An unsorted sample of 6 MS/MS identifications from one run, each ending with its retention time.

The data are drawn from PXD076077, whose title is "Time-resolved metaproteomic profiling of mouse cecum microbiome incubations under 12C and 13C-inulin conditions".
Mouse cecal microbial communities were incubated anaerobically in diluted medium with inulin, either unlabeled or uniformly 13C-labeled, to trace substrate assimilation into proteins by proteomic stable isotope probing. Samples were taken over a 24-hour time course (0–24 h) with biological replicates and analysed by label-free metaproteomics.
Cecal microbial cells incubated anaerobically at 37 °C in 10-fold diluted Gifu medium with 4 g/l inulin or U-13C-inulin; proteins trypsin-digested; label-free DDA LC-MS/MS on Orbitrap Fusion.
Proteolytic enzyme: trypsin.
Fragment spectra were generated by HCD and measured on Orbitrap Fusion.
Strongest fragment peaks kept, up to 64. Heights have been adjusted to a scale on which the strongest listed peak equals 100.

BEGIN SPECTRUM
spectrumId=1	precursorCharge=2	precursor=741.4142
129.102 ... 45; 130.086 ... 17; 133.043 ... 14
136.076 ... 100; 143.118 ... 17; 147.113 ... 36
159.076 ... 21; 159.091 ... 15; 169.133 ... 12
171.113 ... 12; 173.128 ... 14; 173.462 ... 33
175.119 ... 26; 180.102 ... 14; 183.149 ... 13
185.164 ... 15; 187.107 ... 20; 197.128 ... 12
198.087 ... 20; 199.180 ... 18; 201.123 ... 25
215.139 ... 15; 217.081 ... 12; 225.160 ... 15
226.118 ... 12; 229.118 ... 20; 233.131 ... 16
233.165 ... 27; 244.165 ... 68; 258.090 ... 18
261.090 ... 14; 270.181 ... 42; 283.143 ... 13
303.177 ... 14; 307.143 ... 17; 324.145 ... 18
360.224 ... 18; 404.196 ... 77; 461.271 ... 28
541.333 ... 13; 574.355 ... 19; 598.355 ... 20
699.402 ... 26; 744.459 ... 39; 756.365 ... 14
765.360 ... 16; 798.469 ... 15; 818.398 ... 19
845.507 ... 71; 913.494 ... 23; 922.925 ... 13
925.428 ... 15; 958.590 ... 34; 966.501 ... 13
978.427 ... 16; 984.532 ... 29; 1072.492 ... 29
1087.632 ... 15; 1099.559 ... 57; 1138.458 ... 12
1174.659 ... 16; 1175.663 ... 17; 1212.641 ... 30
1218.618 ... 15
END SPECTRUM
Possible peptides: {"VGILDADVTGPSIPK": "99%"}
What each peak is: {"y1": 147.11, "y2": 244.17, "y5": 541.33, "y6": 598.36, "y7": 699.40, "y8": 798.47, "y9": 913.49, "y10": 984.53, "y11": 1099.56, "y12": 1212.64, "b3": 270.18, "y1-NH3": 130.09, "a2": 129.10}
RT: 54.0 min

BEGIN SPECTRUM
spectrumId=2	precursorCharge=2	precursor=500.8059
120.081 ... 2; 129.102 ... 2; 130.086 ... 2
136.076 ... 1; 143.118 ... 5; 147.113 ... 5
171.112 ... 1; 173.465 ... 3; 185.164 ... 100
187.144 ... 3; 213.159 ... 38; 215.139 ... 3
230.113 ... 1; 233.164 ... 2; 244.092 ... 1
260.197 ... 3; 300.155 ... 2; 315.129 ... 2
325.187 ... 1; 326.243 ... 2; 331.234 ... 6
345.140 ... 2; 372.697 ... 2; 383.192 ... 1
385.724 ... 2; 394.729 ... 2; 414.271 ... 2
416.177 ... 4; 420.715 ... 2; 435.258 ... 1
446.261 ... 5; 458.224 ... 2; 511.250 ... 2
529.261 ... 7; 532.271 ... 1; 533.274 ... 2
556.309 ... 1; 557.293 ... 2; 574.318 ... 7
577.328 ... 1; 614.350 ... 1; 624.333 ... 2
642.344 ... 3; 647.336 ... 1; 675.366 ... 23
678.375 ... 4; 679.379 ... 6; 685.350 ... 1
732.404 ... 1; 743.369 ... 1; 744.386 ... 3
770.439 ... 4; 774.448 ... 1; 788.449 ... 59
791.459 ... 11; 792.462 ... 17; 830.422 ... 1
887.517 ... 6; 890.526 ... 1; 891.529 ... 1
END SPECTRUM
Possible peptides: {"LVLTQDAIK": "99%"}
What each peak is: {"y1": 147.11, "y2": 260.20, "y3": 331.23, "y4": 446.26, "y5": 574.32, "y6": 675.37, "y7": 788.45, "y7^2": 394.73, "y8": 887.52, "b2": 213.16, "b3": 326.24, "y1-H2O": 129.10, "y1-NH3": 130.09, "y5-H2O": 556.31, "y5-NH3": 557.29, "y7-H2O": 770.44, "y7-H2O^2": 385.72, "y8-H2O^2": 435.26, "a2": 185.16, "internal-LT-CO": 187.14, "internal-LT": 215.14, "internal-TQ": 230.11, "internal-QD": 244.09, "internal-DAI": 300.16, "internal-QDA": 315.13, "internal-TQD": 345.14, "internal-TQDA": 416.18, "internal-LTQD": 458.22}
RT: 30.2 min

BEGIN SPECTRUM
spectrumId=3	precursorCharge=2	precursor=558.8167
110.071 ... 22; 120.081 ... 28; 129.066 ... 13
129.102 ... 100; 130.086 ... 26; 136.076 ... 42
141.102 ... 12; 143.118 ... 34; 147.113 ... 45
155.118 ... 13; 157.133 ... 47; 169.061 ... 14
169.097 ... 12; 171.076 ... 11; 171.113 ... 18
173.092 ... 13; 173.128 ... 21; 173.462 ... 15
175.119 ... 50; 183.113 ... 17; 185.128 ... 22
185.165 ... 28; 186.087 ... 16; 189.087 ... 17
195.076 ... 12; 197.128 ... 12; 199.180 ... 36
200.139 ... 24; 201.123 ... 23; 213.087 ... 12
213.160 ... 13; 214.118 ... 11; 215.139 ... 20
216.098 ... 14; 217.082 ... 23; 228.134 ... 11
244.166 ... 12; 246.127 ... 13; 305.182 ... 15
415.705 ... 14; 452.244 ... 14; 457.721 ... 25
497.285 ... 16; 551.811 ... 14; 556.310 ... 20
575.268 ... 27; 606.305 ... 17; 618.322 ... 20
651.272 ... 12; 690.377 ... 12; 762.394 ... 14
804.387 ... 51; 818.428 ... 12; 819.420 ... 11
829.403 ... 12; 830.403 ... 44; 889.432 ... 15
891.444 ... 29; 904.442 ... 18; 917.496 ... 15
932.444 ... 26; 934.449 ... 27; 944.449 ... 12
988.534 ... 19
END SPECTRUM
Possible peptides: {"KAVDLVADSAK": "99%"}
What each peak is: {"y1": 147.11, "y3": 305.18, "y5^2": 246.13, "y8": 818.43, "y9": 917.50, "y10": 988.53, "b2": 200.14, "y1-H2O": 129.10, "y1-NH3": 130.09, "y2-NH3": 201.12, "b2-NH3": 183.11}
RT: 13.0 min

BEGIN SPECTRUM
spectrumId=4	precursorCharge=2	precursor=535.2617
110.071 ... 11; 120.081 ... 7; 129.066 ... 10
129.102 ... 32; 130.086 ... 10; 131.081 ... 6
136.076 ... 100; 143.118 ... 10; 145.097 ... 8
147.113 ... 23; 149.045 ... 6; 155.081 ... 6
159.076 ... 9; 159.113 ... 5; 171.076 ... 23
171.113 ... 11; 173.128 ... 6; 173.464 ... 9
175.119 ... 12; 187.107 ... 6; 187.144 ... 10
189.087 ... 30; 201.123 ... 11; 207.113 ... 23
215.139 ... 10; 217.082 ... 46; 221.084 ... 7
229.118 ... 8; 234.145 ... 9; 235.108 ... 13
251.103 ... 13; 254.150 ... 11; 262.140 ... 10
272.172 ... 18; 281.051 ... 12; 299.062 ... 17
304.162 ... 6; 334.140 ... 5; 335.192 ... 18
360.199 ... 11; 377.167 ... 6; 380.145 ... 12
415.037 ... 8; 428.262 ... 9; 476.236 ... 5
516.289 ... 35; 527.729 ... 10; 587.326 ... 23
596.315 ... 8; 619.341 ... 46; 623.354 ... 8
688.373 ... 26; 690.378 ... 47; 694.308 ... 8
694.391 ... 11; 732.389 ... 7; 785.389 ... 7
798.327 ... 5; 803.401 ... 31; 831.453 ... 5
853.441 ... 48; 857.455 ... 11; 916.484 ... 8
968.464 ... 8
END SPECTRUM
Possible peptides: {"TDYAGNITSK": "99%"}
What each peak is: {"y1": 147.11, "y2": 234.15, "y3": 335.19, "y6": 619.34, "y7": 690.38, "y8": 853.44, "y9": 968.46, "b2": 217.08, "b3": 380.15, "y1-H2O": 129.10, "y1-NH3": 130.09, "a2": 189.09, "Imm-Y": 136.08}
RT: 14.0 min

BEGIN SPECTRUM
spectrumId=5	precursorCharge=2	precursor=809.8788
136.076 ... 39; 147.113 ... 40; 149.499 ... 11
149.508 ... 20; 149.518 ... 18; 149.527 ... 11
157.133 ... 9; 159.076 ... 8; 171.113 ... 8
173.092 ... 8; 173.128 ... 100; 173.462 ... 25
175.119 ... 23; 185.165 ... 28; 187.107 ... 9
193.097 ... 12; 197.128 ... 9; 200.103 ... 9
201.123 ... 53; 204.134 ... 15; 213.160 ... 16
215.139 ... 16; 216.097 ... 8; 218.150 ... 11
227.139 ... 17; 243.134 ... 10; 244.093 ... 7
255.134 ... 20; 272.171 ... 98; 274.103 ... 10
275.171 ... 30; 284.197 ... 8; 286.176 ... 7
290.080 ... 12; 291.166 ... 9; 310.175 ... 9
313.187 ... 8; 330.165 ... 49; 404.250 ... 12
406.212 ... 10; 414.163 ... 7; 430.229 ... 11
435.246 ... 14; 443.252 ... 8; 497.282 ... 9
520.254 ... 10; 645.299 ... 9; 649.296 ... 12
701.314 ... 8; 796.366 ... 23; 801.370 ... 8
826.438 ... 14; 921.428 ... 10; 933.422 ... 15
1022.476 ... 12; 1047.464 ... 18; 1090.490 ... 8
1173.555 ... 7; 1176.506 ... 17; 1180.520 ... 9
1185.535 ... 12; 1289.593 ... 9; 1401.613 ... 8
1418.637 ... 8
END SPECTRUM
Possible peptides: {"SIELENHFENMGAK": "99%"}
What each peak is: {"y1": 147.11, "y2": 218.15, "y3": 275.17, "y4": 406.21, "y5": 520.25, "y6": 649.30, "y7": 796.37, "y8": 933.42, "y9": 1047.46, "y10": 1176.51, "y11": 1289.59, "y11^2": 645.30, "y12": 1418.64, "b2": 201.12, "b3": 330.17, "b4": 443.25, "b12": 1401.61, "b12^2": 701.31, "a2": 173.13, "precursor-NH3^2": 801.37, "internal-IE-CO": 215.14, "internal-EN-CO": 216.10, "internal-IE": 243.13, "internal-EN": 244.09}
RT: 35.5 min

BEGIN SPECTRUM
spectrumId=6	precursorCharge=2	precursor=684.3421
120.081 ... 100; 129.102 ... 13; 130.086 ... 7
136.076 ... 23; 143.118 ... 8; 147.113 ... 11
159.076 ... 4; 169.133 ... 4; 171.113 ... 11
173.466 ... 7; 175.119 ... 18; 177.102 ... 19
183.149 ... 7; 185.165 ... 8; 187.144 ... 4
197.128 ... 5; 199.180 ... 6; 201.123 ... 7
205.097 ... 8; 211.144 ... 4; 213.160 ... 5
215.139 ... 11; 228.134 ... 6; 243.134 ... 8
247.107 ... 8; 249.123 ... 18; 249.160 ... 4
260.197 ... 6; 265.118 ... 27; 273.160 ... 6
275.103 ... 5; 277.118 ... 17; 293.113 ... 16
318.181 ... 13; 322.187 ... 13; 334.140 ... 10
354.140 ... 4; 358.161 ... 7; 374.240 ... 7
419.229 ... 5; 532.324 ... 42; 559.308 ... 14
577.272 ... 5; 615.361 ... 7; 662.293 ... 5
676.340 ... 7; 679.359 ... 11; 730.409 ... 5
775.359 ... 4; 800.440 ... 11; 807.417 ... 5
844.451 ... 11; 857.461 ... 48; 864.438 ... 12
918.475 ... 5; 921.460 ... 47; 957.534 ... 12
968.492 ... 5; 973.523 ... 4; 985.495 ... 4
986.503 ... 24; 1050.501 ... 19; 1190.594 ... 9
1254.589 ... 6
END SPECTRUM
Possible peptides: {"LGFEGGQM(+15.99)PLFR": "99%"}
What each peak is: {"y1": 175.12, "y2": 322.19, "y4": 532.32, "y5": 679.36, "y6": 807.42, "y7": 864.44, "y8": 921.46, "y9": 1050.50, "y11": 1254.59, "b2": 171.11, "b3": 318.18, "y5-CH4SO": 615.36, "y7-CH4SO": 800.44, "y8-CH4SO": 857.46, "y9-CH4SO": 986.50, "y11-CH4SO": 1190.59, "a2": 143.12, "internal-GFE": 334.14, "Imm-F": 120.08}
RT: 49.0 min